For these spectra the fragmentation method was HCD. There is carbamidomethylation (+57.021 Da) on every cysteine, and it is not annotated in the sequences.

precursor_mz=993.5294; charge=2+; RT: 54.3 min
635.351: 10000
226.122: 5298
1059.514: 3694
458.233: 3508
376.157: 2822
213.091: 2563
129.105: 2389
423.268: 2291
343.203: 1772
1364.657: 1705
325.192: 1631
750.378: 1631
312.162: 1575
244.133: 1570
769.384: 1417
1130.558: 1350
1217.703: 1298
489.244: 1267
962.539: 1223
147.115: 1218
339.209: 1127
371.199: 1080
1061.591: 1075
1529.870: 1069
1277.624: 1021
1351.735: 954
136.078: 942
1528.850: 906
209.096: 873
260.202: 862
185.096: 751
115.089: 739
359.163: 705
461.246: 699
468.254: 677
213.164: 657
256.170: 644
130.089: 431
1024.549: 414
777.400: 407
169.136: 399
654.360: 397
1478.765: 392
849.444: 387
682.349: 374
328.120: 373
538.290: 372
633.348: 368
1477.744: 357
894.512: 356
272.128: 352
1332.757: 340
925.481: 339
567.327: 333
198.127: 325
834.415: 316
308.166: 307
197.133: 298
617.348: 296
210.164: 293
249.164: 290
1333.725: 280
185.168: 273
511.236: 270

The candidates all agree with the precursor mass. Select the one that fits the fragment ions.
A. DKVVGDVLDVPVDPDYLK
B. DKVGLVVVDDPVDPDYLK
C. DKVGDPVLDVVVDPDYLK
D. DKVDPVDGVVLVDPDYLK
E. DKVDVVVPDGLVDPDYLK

D

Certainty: confident, 99%
Peak labels: {"147.115": "y1", "260.202": "y2", "423.268": "y3", "538.290": "y4", "635.351": "y5", "750.378": "y6", "849.444": "y7", "962.539": "y8", "1217.703": "y11", "1528.850": "y14", "244.133": "b2", "343.203": "b3", "458.233": "b4", "654.360": "b6", "769.384": "b7", "925.481": "b9", "1024.549": "b10", "1351.735": "b13", "129.105": "y1-H2O", "130.089": "y1-NH3", "617.348": "y5-H2O", "226.122": "b2-H2O", "325.192": "b3-H2O", "1333.725": "b13-H2O", "169.136": "internal PV-CO", "185.096": "internal DP-CO", "185.168": "internal VL-CO", "197.133": "internal PV", "213.091": "internal DP", "213.164": "internal VL", "256.170": "internal GVV", "272.128": "internal VDG", "312.162": "internal VDP", "328.120": "internal DPD", "371.199": "internal VDGV", "376.157": "internal PDY", "468.254": "internal PVDGV", "489.244": "internal PDYL", "567.327": "internal PVDGVV", "136.078": "imm. Y"}